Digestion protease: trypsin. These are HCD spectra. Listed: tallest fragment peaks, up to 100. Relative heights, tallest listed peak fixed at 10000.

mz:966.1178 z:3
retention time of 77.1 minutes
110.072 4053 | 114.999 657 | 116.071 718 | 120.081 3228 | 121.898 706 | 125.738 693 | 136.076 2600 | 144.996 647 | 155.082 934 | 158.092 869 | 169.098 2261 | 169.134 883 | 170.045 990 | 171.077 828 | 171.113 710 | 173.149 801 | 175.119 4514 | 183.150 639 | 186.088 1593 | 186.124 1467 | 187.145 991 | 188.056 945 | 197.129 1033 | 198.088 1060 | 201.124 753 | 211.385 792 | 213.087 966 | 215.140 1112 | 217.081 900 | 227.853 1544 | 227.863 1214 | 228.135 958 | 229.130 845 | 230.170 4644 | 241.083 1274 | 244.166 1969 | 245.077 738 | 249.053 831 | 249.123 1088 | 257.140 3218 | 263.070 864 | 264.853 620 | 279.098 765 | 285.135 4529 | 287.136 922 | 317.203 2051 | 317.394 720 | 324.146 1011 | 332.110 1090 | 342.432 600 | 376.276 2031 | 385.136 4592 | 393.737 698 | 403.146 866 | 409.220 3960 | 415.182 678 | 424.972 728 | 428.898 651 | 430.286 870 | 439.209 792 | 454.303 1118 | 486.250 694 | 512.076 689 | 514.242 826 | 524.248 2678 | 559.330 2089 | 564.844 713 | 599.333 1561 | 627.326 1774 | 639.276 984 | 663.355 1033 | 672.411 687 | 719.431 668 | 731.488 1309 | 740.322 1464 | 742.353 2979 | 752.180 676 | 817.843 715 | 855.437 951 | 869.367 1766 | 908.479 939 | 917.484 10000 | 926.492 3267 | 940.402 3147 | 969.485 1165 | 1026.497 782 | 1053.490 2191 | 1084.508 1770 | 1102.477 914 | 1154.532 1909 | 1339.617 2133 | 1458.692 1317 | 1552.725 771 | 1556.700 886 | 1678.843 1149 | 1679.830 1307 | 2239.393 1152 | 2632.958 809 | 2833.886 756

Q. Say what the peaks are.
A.
y1 +R 175.119
y3 +YA 409.220
y4 +D 524.248
y5 +D 639.276
y6 +T 740.322
y7 +E 869.367
y8 +A 940.402
y9 +L 1053.490
y10 +T 1154.532
y12 +GQ 1339.617
y14 +NV 1552.725
b2 +HF 285.135
b5 +TAG 514.242
b6 +I 627.326
b7 +D 742.353
b8 +L 855.437
b9 +N 969.485
b10 +D 1084.508
y1-NH3 158.092
y2-NH3 229.130
b4-H2O 439.209
a2 257.140
a5 486.250
a6 599.333
internal GQT 287.136
internal TDD 332.110
H immonium 110.072
F immonium 120.081
Y immonium 136.076

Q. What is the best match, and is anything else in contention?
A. HFTAGIDLNDM[+15.9949]INVGQTLAETDDYAR (secure, 99%)

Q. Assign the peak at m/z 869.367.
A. The peak at m/z 869.367 is assigned to y7, which represents the last 7 residues (ETDDYAR), charge 1+.